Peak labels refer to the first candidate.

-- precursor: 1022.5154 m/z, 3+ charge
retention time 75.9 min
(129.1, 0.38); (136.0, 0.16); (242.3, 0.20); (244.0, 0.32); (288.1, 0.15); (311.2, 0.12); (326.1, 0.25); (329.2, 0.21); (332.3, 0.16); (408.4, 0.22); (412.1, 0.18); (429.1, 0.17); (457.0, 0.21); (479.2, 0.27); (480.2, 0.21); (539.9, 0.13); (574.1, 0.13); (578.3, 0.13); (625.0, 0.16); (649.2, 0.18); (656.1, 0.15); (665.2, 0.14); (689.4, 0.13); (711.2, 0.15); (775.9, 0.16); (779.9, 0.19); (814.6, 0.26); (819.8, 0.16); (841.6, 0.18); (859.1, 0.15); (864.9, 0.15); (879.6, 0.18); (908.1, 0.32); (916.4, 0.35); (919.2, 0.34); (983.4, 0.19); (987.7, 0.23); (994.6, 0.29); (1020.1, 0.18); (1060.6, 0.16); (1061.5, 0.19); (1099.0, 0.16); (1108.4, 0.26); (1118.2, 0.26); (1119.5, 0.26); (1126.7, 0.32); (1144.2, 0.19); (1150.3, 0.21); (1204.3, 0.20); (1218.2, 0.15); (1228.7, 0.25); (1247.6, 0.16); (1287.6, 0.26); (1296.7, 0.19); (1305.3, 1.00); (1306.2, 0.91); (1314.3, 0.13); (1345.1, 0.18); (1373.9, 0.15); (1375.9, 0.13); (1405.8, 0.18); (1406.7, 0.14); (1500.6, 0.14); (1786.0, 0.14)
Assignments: 332.3 = y3, 479.2 = y4, 578.3 = y5, 649.2 = y6, 1119.5 = y11, 1247.6 = y12, 1405.8 = y14, 1305.3 = y26(2+), 129.1 = b2, 242.3 = b3, 329.2 = b4, 457.0 = b5, 859.1 = y17-H2O(2+), 311.2 = b4-H2O, 1406.7 = y14 M+1
Likeliest peptide: AGISQPNIASSGFTNNTSAQGDNLAAVFGKK - 0.90
PTMs: none
Elemental formula: C131H209N39O46
Matched intensity: 27%

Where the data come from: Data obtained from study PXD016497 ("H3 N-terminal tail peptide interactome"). This sample is of Xenopus laevis origin. Sample conditions: material: egg extract; extract: biotinylated H3.3 N-terminal tail peptide pull-down, streptavidin beads. Digestion was done with trypsin. Note that the data were acquired on Orbitrap Fusion with HCD fragmentation. Expect fragment mass errors of up to 0.5 m/z.